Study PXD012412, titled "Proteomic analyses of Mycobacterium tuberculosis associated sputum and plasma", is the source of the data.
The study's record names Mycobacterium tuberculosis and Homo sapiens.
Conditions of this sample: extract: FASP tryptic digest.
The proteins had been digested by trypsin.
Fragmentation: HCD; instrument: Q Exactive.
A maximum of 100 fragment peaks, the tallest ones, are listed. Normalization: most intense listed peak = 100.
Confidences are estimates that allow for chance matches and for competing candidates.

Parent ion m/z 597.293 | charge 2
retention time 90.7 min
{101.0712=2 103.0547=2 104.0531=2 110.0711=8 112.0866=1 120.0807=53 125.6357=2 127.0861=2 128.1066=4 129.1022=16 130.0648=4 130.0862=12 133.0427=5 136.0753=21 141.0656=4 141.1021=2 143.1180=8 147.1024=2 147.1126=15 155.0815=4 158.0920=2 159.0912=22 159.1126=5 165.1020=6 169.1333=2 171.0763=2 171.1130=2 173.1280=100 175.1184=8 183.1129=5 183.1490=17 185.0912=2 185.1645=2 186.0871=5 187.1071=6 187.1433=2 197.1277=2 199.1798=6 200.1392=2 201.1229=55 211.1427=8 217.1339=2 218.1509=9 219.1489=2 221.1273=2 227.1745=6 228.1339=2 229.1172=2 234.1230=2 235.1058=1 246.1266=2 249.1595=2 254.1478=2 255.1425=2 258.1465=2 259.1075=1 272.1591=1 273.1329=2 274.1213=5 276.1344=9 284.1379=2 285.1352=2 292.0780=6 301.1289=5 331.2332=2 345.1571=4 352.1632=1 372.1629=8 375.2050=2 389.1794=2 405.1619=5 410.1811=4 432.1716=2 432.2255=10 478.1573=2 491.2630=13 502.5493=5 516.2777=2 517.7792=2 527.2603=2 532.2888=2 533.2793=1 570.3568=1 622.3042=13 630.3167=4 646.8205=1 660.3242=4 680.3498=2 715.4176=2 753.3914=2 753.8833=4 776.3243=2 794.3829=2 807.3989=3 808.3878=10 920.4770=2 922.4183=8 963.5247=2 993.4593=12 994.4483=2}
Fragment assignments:
| m/z | ion |
|---|---|
| 147.1126 | y1 |
| 218.1509 | y2 |
| 331.2332 | y3 |
| 491.2630 | y4 |
| 622.3042 | y5 |
| 808.3878 | y6 |
| 922.4183 | y7 |
| 993.4593 | y8 |
| 201.1229 | b2 |
| 272.1591 | b3 |
| 129.1022 | y1-H2O |
| 130.0862 | y1-NH3 |
| 200.1392 | y2-H2O |
| 183.1129 | b2-H2O |
| 254.1478 | b3-H2O |
| 173.1280 | a2 |
| 158.0920 | internal-AN-CO |
| 186.0871 | internal-AN |
| 246.1266 | internal-C[+57.0215]L-CO |
| 273.1329 | internal-NW-CO |
| 274.1213 | internal-C[+57.0215]L |
| 292.0780 | internal-MC[+57.0215] |
| 301.1289 | internal-NW |
| 345.1571 | internal-C[+57.0215]LA |
| 372.1629 | internal-ANW |
| 405.1619 | internal-MC[+57.0215]L |
| 432.1716 | internal-NWM |
| 478.1573 | internal-WMC[+57.0215] |
| 104.0531 | Imm-M |
| 133.0427 | Imm-C(cam) |
| 159.0912 | Imm-W |
Best match: SLANWMC[+57.0215]LAK (firm)
Mods: carbamidomethylation on C7
Molecular formula: C52H84N14O14S2
Calculated monoisotopic mass: 1192.5733 Da
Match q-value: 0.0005
From protein: Lysozyme C (LYZ, P61626)
Position in protein: 42-51
Peptide ends: one end was not made by the enzyme